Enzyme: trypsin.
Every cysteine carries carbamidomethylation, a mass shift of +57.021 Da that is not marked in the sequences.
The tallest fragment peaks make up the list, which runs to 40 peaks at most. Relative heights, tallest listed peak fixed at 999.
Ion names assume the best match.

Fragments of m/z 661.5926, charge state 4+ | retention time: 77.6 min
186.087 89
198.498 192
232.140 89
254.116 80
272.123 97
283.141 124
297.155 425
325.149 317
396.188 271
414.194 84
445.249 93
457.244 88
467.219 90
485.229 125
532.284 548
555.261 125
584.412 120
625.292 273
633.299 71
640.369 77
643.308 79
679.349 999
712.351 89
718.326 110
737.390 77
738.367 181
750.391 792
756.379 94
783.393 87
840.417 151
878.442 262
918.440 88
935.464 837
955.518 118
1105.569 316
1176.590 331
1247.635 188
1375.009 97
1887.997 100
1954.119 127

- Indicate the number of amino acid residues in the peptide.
  29 residues in total.

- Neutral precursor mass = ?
  2642.341 Da, the result of (m/z minus 1.00728) times 4.

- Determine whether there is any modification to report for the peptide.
  No modifications to list.

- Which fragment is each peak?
    232.140 y2 +GR
  445.249 y4 +NV
  532.284 y5 +S
  679.349 y6 +F
  750.391 y7 +A
  878.442 y8 +Q
  935.464 y9 +G
  1105.569 y11 +GL
  1176.590 y12 +A
  1247.635 y13 +A
  1887.997 y20
  272.123 b3 +EAA
  414.194 b5 +AA
  485.229 b6 +A
  643.308 b8 +GT
  756.379 b9 +L
  918.440 y9-NH3
  254.116 b3-H2O
  325.149 b4-H2O
  396.188 b5-H2O
  467.219 b6-H2O
  625.292 b8-H2O
  738.367 b9-H2O
  186.087 internal-GQ
  297.155 internal-PAQ

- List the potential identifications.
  {"EAAAAAGTLPAQSSGLAAGLGQAFSNVGR": "99%"}